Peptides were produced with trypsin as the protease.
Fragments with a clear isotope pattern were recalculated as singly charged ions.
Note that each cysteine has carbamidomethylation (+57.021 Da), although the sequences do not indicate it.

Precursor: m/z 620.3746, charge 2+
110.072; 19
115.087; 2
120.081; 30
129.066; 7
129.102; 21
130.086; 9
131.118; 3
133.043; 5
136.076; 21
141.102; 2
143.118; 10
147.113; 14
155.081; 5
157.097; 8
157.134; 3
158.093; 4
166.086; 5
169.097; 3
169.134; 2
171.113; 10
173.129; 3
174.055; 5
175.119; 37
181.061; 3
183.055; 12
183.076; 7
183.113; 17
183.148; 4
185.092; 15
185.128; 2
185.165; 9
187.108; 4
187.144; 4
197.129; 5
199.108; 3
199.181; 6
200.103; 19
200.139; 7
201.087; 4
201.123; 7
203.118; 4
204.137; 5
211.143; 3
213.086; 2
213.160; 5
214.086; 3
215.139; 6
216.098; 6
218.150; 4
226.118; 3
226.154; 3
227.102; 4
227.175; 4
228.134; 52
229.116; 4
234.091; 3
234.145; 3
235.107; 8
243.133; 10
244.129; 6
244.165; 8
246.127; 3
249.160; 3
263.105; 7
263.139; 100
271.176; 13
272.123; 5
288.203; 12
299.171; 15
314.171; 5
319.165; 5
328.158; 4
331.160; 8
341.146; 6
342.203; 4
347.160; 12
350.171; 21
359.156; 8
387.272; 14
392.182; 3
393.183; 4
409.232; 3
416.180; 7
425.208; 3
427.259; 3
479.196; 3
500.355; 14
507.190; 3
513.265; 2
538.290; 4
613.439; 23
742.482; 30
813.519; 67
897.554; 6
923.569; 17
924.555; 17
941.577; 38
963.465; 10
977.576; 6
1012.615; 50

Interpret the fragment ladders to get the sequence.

Precursor m/z 620.3746, charge 2+, neutral mass 1238.735 Da.

y series, reading in from the C-terminus, initial value water plus a proton (19.018):
y1 175.119: +156.101 = R
y2 288.203: +113.084 = L/I
y3 387.272: +99.069 = V
y4 500.355: +113.083 = L/I
y5 613.439: +113.084 = L/I
y6 742.482: +129.043 = E
y7 813.519: +71.037 = A
y8 941.577: +128.058 = Q
y9 1012.615: +71.038 = A
Whole peptide (MH+) minus the last y ion: 227.13 = perhaps A + R, or L/I + N, or Q + V (order unknown)

b series, N-terminal residue first, counted from a proton (1.007):
b ion 129.066: +128.059 = perhaps Q, or A + G (order unknown)
b ion 228.134: +99.068 = V
b ion 299.171: +71.037 = A

These singly charged ions give only part of the sequence: (128.059 Da)VAQAELLVLR. L is written for L/I.

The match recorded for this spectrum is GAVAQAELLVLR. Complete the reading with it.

128.059: GA, 128.059 by calculation
Its calculated mass is 1238.735 Da, and the precursor gives 1238.735.

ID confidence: very high, 99%
Annotation: 129.066 is b2 | 158.093 is y1-NH3 | 175.119 is y1 | 200.139 is a3 | 228.134 is b3 | 271.176 is y2-NH3 | 288.203 is y2 | 299.171 is b4 | 314.171 is internal AEL | 387.272 is y3 | 500.355 is y4 | 613.439 is y5 | 742.482 is y6 | 813.519 is y7 | 923.569 is y8-H2O | 924.555 is y8-NH3 | 941.577 is y8 | 1012.615 is y9